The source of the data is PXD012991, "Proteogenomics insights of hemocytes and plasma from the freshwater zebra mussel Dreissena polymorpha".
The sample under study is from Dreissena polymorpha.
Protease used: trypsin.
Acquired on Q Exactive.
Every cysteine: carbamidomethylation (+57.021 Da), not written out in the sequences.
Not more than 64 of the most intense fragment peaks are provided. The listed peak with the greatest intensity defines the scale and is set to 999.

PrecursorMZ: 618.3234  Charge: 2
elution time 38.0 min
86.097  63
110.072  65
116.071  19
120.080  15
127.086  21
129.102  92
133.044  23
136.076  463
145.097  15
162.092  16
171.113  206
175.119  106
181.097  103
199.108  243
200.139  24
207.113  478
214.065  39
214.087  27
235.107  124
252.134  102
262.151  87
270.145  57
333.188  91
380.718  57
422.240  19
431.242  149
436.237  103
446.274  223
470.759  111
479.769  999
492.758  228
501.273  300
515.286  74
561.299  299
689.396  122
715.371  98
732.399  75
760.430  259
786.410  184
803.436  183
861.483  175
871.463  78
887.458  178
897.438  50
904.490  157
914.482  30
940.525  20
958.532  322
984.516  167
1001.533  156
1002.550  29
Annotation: none made
Sequences that fit: unknown
Neutral mass: 1234.632 Da